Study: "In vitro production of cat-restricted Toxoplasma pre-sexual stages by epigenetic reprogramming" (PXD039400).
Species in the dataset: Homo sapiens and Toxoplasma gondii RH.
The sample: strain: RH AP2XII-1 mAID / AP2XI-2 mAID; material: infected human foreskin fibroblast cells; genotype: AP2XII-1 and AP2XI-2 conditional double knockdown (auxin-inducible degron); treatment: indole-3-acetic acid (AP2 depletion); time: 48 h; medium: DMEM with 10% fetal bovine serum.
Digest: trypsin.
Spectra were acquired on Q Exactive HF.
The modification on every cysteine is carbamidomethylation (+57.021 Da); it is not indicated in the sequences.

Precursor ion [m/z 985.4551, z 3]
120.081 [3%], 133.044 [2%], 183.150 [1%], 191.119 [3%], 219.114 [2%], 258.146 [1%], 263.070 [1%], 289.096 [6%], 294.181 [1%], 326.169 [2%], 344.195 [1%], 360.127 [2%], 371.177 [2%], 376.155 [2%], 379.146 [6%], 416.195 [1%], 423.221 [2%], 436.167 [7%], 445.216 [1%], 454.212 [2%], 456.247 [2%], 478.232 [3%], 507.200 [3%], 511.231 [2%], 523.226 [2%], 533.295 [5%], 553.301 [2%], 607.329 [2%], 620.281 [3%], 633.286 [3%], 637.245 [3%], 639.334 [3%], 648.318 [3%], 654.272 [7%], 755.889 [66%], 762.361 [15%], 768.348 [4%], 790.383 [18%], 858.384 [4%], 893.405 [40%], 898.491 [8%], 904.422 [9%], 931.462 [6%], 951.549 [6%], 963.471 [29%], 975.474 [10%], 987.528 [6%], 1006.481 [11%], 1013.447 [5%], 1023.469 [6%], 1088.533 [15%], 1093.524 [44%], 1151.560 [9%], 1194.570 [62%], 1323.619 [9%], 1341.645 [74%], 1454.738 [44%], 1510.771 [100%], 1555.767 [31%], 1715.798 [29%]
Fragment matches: 533.295 [y_4]; 648.318 [y_5 +D]; 762.361 [y_6 +N]; 893.405 [y_7 +M]; 1006.481 [y_8 +I]; 1093.524 [y_9 +S]; 1194.570 [y_10 +T]; 1341.645 [y_11 +F]; 1454.738 [y_12 +L]; 1555.767 [y_13 +T]; 1715.798 [y_14 +C]; 963.471 [y_16++ +PI]; 219.114 [b_2 +AF]; 379.146 [b_3 +C]; 507.200 [b_4 +Q]; 654.272 [b_5 +F]; 258.146 [y_2-H2O]; 1323.619 [y_11-H2O]; 637.245 [b_5-NH3]; 191.119 [a_2]; 263.070 [int M(+15.99)D]; 289.096 [int CQ]; 326.169 [int DPI]; 371.177 [int PIC]; 376.155 [int IM(+15.99)D]; 436.167 [int FCQ]; 523.226 [int FIM(+15.99)D]; 120.081 [imm. F]; 133.044 [imm. C(cam)]
Top hit: AFCQFIM(+15.99)DPICTLFTSIMNDEKEK [99%]
Mods: oxidation on M7 | Calculated monoisotopic mass: 2953.3370 Da | Explained intensity: 59% | Bond coverage: 16 of 23 | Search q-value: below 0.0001 | Protein match: Elongation factor 2, putative (BN1205_043820, B6KID3) | Order not fixed by the main ion series: A1-F2, I6-D8, P9-I10, E21-K24